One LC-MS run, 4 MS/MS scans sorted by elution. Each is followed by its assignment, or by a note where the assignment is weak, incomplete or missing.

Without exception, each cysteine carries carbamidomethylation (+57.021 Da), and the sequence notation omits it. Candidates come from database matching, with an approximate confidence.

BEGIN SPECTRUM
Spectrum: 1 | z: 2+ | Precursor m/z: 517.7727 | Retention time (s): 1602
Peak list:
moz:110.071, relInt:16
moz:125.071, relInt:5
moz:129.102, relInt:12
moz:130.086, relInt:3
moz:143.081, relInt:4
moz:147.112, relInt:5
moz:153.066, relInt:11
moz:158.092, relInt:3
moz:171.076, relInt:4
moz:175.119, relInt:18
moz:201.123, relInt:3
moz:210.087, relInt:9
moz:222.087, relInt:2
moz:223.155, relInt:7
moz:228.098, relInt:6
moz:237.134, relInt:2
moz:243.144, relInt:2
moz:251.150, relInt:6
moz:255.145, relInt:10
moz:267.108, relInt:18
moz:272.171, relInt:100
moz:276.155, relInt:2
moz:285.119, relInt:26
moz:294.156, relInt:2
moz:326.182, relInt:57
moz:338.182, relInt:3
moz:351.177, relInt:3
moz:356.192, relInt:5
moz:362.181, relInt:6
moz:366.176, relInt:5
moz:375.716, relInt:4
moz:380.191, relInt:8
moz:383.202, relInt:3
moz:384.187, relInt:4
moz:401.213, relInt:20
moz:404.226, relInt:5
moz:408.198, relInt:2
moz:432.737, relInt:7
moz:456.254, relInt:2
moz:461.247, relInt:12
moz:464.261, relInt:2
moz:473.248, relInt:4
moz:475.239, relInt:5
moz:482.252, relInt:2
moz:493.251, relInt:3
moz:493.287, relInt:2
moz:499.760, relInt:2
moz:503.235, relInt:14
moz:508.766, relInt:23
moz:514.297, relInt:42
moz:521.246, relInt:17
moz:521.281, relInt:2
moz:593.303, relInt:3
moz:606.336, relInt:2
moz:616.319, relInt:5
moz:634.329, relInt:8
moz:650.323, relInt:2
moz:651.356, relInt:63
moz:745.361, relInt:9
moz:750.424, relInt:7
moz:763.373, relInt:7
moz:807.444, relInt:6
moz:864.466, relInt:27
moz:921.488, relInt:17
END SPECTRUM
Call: (ac)-AGGGVHIEPR (prob. 0.99)
PTMs: acetylation on the N-terminus
Marked peaks: imm H at 110.071, a2 at 143.081, b2-H2O at 153.066, y1-NH3 at 158.092, b2 at 171.076, y1 at 175.119, b3-H2O at 210.087, internal-HI-CO at 223.155, b3 at 228.098, internal-VH at 237.134, internal-HI at 251.150, y2-NH3 at 255.145, b4-H2O at 267.108, y2 at 272.171, b4 at 285.119, internal-GVH at 294.156, y5(2+) at 326.182, internal-GGVH at 351.177, a5 at 356.192, internal-HIE-H2O at 362.181, b5-H2O at 366.176, y6(2+) at 375.716, internal-HIE at 380.191, y3-H2O at 383.202, b5 at 384.187, y3 at 401.213, y7(2+) at 404.226, y8(2+) at 432.737, y9(2+) at 461.247, a6 at 493.251, b6-H2O at 503.235, parent-H2O(2+) at 508.766, y4 at 514.297, b6 at 521.246, a7 at 606.336, b7-H2O at 616.319, b7 at 634.329, y5 at 651.356, b8-H2O at 745.361, y6 at 750.424, b8 at 763.373, y7 at 807.444, y8 at 864.466, y9 at 921.488

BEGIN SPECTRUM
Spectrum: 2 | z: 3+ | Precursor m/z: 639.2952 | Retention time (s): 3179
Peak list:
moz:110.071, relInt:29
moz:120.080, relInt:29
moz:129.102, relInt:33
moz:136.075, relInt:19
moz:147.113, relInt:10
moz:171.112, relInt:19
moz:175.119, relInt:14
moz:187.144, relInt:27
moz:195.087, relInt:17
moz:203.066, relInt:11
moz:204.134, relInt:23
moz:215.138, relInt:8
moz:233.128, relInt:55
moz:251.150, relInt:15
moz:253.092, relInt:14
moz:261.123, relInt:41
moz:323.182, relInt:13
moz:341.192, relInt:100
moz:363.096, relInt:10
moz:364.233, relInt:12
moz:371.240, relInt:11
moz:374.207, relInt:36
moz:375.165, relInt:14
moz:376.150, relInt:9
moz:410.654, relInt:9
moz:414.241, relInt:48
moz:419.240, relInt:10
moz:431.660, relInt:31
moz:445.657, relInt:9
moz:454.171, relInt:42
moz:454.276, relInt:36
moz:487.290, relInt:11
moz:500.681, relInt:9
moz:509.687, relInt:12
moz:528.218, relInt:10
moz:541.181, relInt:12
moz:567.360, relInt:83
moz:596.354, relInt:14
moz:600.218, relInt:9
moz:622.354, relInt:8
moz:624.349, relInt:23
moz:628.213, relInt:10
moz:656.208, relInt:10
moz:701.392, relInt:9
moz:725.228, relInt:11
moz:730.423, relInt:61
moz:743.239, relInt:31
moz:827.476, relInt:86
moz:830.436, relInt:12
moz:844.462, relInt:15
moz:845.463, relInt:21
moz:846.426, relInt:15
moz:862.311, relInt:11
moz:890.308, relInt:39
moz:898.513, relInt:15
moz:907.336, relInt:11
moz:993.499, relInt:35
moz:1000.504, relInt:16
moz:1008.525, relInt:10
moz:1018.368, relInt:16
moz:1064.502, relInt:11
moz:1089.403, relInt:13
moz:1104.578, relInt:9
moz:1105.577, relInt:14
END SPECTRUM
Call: SN(deam)CQHDFQAPYLLHGK (prob. 0.99)
PTMs: deamidation on N2
Marked peaks: imm H at 110.071, imm F at 120.080, y1-H2O at 129.102, imm Y at 136.075, y1 at 147.113, internal-HG at 195.087, b2 at 203.066, y2 at 204.134, internal-PY-CO at 233.128, internal-LH at 251.150, internal-HD at 253.092, internal-PY at 261.123, y3-H2O at 323.182, y3 at 341.192, b3 at 363.096, internal-LLH at 364.233, internal-PYL at 374.207, y7(2+) at 414.241, b7(2+) at 445.657, y4 at 454.276, internal-PYLL at 487.290, b8-H2O(2+) at 500.681, b8(2+) at 509.687, internal-QHDF at 528.218, internal-N(deam)CQH at 541.181, y5 at 567.360, a5 at 600.218, internal-PYLLH at 624.349, b5 at 628.213, b6-H2O at 725.228, y6 at 730.423, b6 at 743.239, y7 at 827.476, a7 at 862.311, b7 at 890.308, y8 at 898.513, b8 at 1018.368, b9 at 1089.403

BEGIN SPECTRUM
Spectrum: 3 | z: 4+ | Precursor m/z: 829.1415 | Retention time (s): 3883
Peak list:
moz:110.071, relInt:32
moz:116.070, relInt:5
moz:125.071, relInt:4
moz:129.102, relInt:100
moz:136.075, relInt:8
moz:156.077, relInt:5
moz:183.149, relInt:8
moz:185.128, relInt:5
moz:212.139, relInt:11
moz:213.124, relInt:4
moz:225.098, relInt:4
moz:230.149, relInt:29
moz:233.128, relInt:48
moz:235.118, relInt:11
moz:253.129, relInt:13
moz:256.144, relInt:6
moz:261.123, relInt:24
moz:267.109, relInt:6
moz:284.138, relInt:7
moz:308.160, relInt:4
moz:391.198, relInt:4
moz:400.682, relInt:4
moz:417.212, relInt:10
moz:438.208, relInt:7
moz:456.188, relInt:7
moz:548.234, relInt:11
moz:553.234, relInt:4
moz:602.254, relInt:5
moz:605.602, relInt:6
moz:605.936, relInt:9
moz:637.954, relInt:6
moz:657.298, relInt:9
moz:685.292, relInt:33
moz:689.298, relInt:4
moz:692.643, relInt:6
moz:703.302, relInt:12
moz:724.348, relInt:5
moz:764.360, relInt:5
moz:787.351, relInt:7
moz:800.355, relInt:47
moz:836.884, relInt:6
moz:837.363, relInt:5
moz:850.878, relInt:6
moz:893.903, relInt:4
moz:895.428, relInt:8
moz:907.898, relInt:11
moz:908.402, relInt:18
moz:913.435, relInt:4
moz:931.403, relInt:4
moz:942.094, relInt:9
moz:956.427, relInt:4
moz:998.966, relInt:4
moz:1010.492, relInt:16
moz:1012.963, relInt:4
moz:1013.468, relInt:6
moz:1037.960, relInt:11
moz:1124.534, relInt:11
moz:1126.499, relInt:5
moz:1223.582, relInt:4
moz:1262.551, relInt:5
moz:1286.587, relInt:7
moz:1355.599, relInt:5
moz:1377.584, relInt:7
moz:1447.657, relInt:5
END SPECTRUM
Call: TKPYPWGDGN(deam)HTLFHNSHVNPLPTGYEHP (prob. 0.70); alternatively TKPYPWGDGNHTLFHN(deam)SHVNPLPTGYEHP (prob. 0.20)
The site of the modification is ambiguous.
Marked peaks (first sequence): imm H at 110.071, y1 at 116.070, imm Y at 136.075, b2-H2O at 212.139, b2-NH3 at 213.124, b2 at 230.149, y2-H2O at 235.118, y2 at 253.129, y7(2+) at 400.682, internal-NSHV at 438.208, internal-PWGD at 456.188, internal-PTGYE at 548.234, y5 at 602.254, y6-H2O at 685.292, y6 at 703.302, y13(2+) at 724.348, y7 at 800.355, y8-H2O at 895.428, y8 at 913.435, y25(3+) at 942.094, y9 at 1010.492, y10 at 1124.534, y23-NH3(2+) at 1262.551, b12 at 1355.599

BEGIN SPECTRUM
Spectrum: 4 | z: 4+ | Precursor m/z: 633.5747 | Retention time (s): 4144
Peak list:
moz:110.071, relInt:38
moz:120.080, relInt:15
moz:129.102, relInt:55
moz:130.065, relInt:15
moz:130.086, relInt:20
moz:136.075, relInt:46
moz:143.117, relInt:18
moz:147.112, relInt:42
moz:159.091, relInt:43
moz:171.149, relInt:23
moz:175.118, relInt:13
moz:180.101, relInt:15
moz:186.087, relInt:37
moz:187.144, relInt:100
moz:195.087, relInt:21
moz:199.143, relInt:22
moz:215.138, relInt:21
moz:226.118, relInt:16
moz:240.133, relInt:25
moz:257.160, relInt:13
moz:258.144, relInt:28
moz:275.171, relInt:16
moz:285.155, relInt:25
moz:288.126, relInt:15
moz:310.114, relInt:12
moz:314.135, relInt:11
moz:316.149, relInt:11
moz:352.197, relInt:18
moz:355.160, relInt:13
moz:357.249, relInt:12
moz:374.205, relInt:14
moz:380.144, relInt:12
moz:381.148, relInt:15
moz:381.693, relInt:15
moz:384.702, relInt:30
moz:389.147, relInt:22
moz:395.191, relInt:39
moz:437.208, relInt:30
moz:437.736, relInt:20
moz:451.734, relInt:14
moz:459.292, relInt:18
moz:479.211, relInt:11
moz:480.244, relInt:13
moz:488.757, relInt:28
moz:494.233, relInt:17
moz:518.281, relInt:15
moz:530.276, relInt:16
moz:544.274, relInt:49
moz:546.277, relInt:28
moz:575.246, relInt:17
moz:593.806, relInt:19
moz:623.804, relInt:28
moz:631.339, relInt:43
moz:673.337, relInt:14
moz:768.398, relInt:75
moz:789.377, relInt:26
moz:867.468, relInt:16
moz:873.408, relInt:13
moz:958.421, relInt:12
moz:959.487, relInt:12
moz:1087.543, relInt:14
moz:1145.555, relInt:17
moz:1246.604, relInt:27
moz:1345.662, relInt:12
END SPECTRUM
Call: TLHGHWGLGQVVTDYVHGDALQK (prob. 0.99)
PTMs: none
Marked peaks: imm H at 110.071, y1-H2O at 129.102, y1-NH3 at 130.086, imm Y at 136.075, y1 at 147.112, imm W at 159.091, internal-VV-CO at 171.149, internal-GQ at 186.087, a2 at 187.144, internal-HG at 195.087, internal-VV at 199.143, b2 at 215.138, y2-H2O at 257.160, y2-NH3 at 258.144, y2 at 275.171, internal-GQV at 285.155, internal-HGD at 310.114, internal-VTD at 316.149, b3 at 352.197, internal-TDY at 380.144, internal-HGDA at 381.148, y7(2+) at 384.702, b7(2+) at 395.191, b8(2+) at 451.734, y4 at 459.292, internal-VTDY at 479.211, b9(2+) at 480.244, a5 at 518.281, b10(2+) at 544.274, b5 at 546.277, b11(2+) at 593.806, y11(2+) at 623.804, y6 at 631.339, y12(2+) at 673.337, y7 at 768.398, b7 at 789.377, y8 at 867.468, b9 at 959.487, b10 at 1087.543, y10 at 1145.555, y11 at 1246.604, y12 at 1345.662

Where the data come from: The biological material was derived from Homo sapiens. Experimental condition: clinical group: histologically normal; time: adult; material: heart; extract: SDS-PAGE gel protein fractionation; method: gel fractionation, LTQ Orbitrap Elite; fraction: 22. Spectra were acquired by HCD fragmentation.